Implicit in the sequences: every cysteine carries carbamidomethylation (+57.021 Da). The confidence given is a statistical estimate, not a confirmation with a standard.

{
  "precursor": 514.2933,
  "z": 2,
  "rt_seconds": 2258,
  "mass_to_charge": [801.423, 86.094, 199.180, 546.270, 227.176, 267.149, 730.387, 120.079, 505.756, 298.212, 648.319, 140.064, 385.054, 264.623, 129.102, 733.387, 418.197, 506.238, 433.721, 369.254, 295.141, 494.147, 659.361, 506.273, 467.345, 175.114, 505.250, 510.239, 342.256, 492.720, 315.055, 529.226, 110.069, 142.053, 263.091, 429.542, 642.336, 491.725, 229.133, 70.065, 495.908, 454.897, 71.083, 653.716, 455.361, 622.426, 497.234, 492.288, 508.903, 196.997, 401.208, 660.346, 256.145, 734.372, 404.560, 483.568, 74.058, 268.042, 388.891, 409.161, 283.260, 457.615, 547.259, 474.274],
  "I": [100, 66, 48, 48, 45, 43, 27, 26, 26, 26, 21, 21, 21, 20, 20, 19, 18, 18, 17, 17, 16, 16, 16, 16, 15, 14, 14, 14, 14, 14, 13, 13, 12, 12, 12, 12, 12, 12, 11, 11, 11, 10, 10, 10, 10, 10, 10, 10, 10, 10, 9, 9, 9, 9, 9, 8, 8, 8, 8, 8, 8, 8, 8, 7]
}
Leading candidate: LLAALQENR
Estimated probability: 0.90
Close rivals: nothing close
Mods: none; Molecular formula: C44H78N14O14; Mass error: -9.9 ppm; Explained intensity: 36%; Cleavages seen: 5 of 8; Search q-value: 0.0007; Residues the ladder does not order: E7-R9
Assignments: 86.094 (imm. L/I); 199.180 (a2+); 227.176 (b2+); 298.212 (b3+); 369.254 (b4+); 401.208 (y7++); 418.197 (y3+); 546.270 (y4+); 730.387 (y6+); 801.423 (y7+)

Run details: The sample is from Morus alba. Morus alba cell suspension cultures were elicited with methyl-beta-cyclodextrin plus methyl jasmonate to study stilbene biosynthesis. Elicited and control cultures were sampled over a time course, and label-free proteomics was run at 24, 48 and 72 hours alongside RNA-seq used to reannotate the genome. Proteolysis: trypsin. How were the spectra acquired? On 6550 iFunnel Q-TOF LC/MS, using CID.